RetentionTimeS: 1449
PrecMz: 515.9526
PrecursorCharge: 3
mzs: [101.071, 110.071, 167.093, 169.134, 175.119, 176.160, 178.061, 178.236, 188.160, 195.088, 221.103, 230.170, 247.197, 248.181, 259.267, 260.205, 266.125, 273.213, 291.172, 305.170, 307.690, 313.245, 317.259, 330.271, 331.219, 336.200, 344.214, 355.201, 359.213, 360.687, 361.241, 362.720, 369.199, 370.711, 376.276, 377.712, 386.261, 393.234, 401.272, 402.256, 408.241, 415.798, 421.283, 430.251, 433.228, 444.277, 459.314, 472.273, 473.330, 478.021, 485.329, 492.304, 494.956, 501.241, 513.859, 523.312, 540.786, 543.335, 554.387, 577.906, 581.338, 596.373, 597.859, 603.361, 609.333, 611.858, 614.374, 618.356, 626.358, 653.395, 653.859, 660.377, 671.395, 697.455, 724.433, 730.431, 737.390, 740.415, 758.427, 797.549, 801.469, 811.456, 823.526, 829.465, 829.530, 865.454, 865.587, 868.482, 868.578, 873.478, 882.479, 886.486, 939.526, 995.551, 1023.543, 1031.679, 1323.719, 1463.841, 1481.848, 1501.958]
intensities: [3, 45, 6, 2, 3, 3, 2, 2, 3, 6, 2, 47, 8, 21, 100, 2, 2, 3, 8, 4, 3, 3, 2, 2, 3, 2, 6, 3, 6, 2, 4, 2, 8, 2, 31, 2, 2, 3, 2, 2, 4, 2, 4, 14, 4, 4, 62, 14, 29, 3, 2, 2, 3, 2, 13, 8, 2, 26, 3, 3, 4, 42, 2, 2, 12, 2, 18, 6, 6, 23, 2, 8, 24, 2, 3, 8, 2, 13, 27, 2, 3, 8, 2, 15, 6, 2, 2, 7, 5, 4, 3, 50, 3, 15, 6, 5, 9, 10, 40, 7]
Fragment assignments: immonium H 110.071, intact tag 230.170, int(AGH) 266.125, a1 331.219, b1 359.213, y1 376.276, a2 402.256, b2 430.251, y2-CH4SO 459.314, y2 523.312, b3 543.335, y3-CH4SO 596.373, b4 614.374, y4-CH4SO 653.395, y3 660.377, b5 671.395, y5-CH4SO 724.433, a6 730.431, b6-H2O 740.415, b6 758.427, a7 801.469, b7-H2O 811.456, b7 829.465, b8-H2O 868.482, b8 886.486, y8-CH4SO 939.526, a9 995.551, b9 1023.543
Possible sequences: {"[TMT6plex]-EALAGSAGHM[Oxidation]K[TMT6plex]": 0.99}
Mods: a TMT 6/10/11-plex tag on the N-terminus, oxidation on M10 and a TMT 6/10/11-plex tag on K11
Calculated mass: 1544.8387 Da
Explained intensity: 53%
Bonds covered: 10 of 10
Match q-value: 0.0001
Residues whose order the peaks leave open: none

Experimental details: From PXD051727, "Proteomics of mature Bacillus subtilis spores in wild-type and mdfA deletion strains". The analysed material came from Bacillus subtilis PY79. The study asks how metabolic differentiation during sporulation, which depends on the mdfA (yjbA) gene, affects the proteome of mature Bacillus subtilis spores. Wild-type and mdfA deletion spores were labelled with two TMT10plex tags (129C and 130N), combined, and split into eight high-pH reversed-phase fractions. Recorded for this sample: strain: PY79; material: mature spores; extract: high pH reversed-phase peptide fraction; fraction: 6. Cleavage enzyme: trypsin. Instrument for these spectra: Orbitrap Fusion.